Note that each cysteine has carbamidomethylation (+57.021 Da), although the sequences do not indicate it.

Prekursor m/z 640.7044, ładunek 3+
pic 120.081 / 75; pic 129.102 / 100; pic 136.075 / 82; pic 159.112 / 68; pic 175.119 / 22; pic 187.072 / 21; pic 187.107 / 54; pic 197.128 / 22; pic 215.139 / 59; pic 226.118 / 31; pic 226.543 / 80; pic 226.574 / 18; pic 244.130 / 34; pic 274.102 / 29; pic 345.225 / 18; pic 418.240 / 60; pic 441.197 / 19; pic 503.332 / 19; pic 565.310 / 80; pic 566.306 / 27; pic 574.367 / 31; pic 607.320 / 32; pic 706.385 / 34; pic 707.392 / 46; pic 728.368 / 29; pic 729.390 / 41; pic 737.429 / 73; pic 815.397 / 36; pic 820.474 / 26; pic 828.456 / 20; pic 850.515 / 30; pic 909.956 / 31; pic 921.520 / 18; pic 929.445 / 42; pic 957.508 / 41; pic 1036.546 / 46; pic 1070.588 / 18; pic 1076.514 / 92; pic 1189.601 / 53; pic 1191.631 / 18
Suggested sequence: KVEICVVELLYASLRK, probability 90%
Mods: only the fixed ones
Molecular formula: C87H150N22O24S
Monoisotopic mass: 1919.0914 Da
Share of listed intensity explained: 27%
Bonds covered: 7 of 15
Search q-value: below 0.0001
Protein: Glycosyl transferase (Ferpe_0112, H9U9T0)
Residues: 252-267
Taxon: Fervidobacterium pennivorans
Interpreted peaks: 503.33: y4 | 574.37: y5 +A | 737.43: y6 +Y | 850.52: y7 +L | 729.39: b6 | 828.46: b7 +V | 957.51: b8 +E | 1070.59: b9 +L | 129.10: y1-H2O | 136.08: imm Y
Probably mixed in: VSGELDKIFNSYFGVSR (3+), giving 175.12: y1 | 187.11: b2 | 244.13: b3 | 418.24: y4 | 565.31: y5 | 728.37: y6 | 929.45: y8 | 1076.51: y9 | 1189.60: y10

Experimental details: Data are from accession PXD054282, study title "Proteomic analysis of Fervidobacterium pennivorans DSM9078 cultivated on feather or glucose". The sample derives from Fervidobacterium pennivorans DSM 9078. Experimental condition: strain: DSM 9078; genome: CP003260. Proteins were digested with trypsin. Tandem mass spectra were obtained on Orbitrap Exploris 480.